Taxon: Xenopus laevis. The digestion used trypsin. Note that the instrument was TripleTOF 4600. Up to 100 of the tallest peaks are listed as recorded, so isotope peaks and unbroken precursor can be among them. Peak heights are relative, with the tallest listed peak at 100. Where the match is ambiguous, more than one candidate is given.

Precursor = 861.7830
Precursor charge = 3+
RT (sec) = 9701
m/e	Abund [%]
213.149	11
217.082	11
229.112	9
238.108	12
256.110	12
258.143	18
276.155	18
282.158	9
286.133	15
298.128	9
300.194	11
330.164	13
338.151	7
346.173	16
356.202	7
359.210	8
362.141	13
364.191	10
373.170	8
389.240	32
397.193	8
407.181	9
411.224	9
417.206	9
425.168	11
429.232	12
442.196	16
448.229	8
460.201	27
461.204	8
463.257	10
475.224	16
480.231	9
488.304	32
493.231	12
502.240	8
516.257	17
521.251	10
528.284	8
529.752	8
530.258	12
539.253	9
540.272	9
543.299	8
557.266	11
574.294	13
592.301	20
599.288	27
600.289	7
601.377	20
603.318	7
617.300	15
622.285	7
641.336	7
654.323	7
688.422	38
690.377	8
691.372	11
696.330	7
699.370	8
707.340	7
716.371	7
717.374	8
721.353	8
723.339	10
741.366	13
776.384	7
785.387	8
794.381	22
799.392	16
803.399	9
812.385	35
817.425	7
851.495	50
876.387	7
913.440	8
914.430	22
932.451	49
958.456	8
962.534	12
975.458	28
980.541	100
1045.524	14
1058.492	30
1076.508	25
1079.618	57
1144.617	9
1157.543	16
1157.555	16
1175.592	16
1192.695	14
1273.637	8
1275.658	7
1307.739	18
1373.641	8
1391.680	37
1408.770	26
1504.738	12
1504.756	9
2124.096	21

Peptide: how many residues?
It has 24 residues.

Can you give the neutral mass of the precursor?
2582.327 Da, calculated as (m/z − 1.00728) × 3.

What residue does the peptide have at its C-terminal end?
Lysine, i.e. K.

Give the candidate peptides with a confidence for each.
VGESSPPSAYTVTDLVEYSIVIEK
How sure: 0.99

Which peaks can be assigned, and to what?
276.155 y2, 389.240 y3, 488.304 y4, 688.422 y6, 851.495 y7, 980.541 y8, 1079.618 y9, 1192.695 y10, 1307.739 y11, 1408.770 y12, 2124.096 y19, 373.170 b4, 460.201 b5, 557.266 b6, 654.323 b7, 812.385 b9, 975.458 b10, 1076.508 b11, 1175.592 b12, 1504.738 b15, 962.534 y8-H2O, 442.196 b5-H2O, 539.253 b6-H2O, 723.339 b8-H2O, 794.381 b9-H2O, 1058.492 b11-H2O, 1157.543 b12-H2O, 1373.641 b14-H2O, 258.143 a3, 217.082 internal ES, 300.194 internal SIV, 364.191 internal YTV, 463.257 internal YSIV, 493.231 internal EYSI, 617.300 internal PPSAYT, 461.204 b5 isotope

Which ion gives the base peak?
Ion y8 is the peak at m/z 980.541: the last 8 residues (EYSIVIEK), charge 1+.